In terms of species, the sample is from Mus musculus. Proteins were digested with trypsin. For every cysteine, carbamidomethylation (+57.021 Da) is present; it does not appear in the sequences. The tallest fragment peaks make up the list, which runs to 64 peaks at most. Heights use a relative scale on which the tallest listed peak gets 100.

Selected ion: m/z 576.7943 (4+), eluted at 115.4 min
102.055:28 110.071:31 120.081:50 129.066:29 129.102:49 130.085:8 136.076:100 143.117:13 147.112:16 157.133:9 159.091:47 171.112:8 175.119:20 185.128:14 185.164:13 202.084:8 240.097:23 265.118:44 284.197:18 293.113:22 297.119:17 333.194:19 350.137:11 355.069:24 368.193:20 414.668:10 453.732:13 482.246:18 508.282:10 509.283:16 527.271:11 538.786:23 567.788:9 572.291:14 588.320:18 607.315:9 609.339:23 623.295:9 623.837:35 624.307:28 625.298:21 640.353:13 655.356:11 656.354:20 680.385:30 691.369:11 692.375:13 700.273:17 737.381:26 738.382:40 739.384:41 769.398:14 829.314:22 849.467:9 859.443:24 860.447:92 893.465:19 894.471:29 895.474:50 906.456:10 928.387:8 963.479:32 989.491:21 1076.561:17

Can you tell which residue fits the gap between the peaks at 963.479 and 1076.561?
Subtraction gives 113.082, which matches the residue mass of leucine or isoleucine (L/I) (113.084).

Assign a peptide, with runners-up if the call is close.
  QGCKNEEVLAVLGHELGHWK (confidence 0.99)

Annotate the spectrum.
102.055 immonium E
110.071 immonium H
129.102 y1-18
130.085 y1-17
147.112 y1
159.091 immonium W
284.197 int(VLA)
333.194 y2
414.668 b7-18^2
453.732 y7^2
482.246 y8^2
527.271 y4
538.786 y9^2
572.291 p-18^4
588.320 y10^2
623.837 y11^2
640.353 y5
680.385 y12^2
700.273 b6-17
769.398 y6
829.314 b7-17
906.456 y7
928.387 b8-17
963.479 y8
1076.561 y9

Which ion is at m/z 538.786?
For m/z 538.786, the assignment is y9^2: the last 9 residues (LGHELGHWK), charge 2+.

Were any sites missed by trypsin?
Count: 1. Location: after K4.

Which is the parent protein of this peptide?
CAAX prenyl protease 1 homolog (Zmpste24, Q80W54), residues 322 to 341.

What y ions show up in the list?
y1, y2, y4, y5, y6, y7, y8, y9, y10, y11 and y12.